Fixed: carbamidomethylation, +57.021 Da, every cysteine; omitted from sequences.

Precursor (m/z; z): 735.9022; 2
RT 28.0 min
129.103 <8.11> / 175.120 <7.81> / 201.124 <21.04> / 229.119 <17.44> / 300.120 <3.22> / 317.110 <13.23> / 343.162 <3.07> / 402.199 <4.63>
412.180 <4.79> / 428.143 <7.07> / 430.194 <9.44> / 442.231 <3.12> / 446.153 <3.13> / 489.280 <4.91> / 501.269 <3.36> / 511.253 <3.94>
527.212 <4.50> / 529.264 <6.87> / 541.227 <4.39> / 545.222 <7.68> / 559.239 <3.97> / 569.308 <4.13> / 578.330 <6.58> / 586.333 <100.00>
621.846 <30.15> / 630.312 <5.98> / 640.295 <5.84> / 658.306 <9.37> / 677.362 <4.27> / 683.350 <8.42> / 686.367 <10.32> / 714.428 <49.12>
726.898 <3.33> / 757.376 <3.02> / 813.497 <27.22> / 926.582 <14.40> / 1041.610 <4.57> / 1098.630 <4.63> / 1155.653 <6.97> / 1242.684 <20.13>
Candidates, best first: {"VESGGDLVKPGGSLR": "confident, 99%"}
Modified residues: none
Calculated monoisotopic mass: 1469.7838 Da
Error: +4.1 ppm
Explained intensity: 88%
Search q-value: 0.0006
Neutral mass: 1469.790 Da
Residues whose order the peaks leave open: G11-L14
Interpreted peaks:
175.120,y(1)
489.280,y(5)
586.333,y(6)
714.428,y(7)
813.497,y(8)
926.582,y(9)
1041.610,y(10)
1098.630,y(11)
1155.653,y(12)
578.330,y(12)++
1242.684,y(13)
621.846,y(13)++
686.367,y(14)++
229.119,b(2)
430.194,b(5)
545.222,b(6)
658.306,b(7)
757.376,b(8)
569.308,y(6)-NH3
677.362,y(14)-H2O++
412.180,b(5)-H2O
527.212,b(6)-H2O
640.295,b(7)-H2O
201.124,a(2)
402.199,a(5)
630.312,a(7)
726.898,prec-H2O++
317.110,SGGD internal
343.162,GGDL internal

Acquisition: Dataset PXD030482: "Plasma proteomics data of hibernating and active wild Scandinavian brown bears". Source species: Ursus arctos arctos. Sample conditions: material: blood plasma (EDTA); extract: 50K MWCO filter permeate. Proteins were proteolysed with trypsin. Instrument = Q Exactive HF; fragmentation = HCD.